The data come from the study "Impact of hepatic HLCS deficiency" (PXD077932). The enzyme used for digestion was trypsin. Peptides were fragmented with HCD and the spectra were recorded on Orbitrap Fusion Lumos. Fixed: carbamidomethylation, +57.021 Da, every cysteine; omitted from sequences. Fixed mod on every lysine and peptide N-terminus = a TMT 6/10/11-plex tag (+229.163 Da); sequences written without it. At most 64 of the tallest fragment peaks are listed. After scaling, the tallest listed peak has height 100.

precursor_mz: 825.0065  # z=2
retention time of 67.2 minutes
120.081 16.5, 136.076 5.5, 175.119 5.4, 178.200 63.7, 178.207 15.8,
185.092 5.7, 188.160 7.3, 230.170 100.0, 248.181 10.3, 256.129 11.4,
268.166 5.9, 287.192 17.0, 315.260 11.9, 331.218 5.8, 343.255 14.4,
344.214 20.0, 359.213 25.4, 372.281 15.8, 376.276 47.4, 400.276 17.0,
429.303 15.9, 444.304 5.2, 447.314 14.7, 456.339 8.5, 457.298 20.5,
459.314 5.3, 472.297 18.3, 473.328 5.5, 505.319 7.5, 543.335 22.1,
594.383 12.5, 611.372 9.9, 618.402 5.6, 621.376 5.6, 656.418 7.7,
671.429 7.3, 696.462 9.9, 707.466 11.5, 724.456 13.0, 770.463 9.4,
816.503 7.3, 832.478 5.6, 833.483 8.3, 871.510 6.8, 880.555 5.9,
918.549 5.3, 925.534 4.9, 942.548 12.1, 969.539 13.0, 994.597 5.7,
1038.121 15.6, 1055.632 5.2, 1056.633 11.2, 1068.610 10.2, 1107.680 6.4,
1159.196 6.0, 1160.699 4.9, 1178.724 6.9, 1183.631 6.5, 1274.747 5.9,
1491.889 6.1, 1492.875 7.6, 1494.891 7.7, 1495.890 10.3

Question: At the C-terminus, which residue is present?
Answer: It is lysine (K).

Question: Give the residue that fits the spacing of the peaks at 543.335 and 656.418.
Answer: The peaks are 113.083 apart, matching leucine or isoleucine (L/I) with residue mass 113.084.

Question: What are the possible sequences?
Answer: {"ELALNTALFAK": 0.99}

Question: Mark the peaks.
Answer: 120.081 [imm(F)]; 230.170 [whole tag]; 331.218 [a1+]; 359.213 [b1+]; 376.276 [y1+]; 429.303 [y2-H2O+]; 444.304 [a2+]; 447.314 [y2+]; 472.297 [b2+]; 543.335 [b3+]; 594.383 [y3+]; 656.418 [b4+]; 707.466 [y4+]; 770.463 [b5+]; 871.510 [b6+]; 942.548 [b7+]; 1055.632 [b8+]; 1160.699 [y9-NH3+]